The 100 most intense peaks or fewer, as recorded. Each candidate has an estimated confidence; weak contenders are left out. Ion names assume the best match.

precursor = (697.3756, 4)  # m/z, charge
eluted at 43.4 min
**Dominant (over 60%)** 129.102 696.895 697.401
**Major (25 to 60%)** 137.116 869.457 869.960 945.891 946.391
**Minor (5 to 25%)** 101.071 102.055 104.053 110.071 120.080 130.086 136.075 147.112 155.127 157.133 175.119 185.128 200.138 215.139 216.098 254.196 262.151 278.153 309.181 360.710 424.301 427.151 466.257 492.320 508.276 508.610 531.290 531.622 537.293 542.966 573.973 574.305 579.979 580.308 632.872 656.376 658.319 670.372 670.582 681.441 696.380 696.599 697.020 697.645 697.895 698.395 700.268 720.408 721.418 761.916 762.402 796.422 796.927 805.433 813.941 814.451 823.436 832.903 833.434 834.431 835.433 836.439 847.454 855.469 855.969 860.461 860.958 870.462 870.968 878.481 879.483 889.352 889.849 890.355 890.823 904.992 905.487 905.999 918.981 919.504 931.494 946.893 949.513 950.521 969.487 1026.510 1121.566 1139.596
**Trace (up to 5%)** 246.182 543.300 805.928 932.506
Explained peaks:
  101.071 Q immonium
  102.055 E immonium
  104.053 M immonium
  110.071 H immonium
  120.080 F immonium
  129.102 a2
  130.086 y1-NH3
  147.112 y1
  216.098 internal SQ
  246.182 y2
  262.151 b5-NH3++
  360.710 y6++
  466.257 y9-H2O++
  492.320 y4
  508.276 b13+++
  508.610 b13+++ 13C
  537.293 b14+++
  574.305 internal PMFVV
  579.979 b15+++
  580.308 b15+++ 13C
  632.872 b11++
  720.408 y6
  721.418 y6 13C
  761.916 b13++
  796.422 b14-H2O++
  796.927 b14-H2O++ 13C
  805.433 b14++
  805.928 b14++ 13C
  847.454 b23+++
  860.461 y8-H2O
  869.457 b15++
  869.960 b15++ 13C
  870.462 b15++ 13C2
  870.968 b15++ 13C3
  878.481 y8
  879.483 y8 13C
  918.981 b16++
  931.494 y9-H2O
  949.513 y9
  950.521 y9 13C
Call: GVLNRKRGHVFEESQVAGTPMFVVK with an M+1 precursor
Est. probability: 0.90
Calculated mass: 2784.4857 Da | Explained intensity: 43% | Bond coverage: 10 of 24 | Source protein: Elongation factor 2 (EEF2, P13639) | Position in protein: 761-785 | Measured neutral mass: 2785.473 Da (M+1 peak)

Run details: Organism(s): Homo sapiens. Fragmentation | HCD.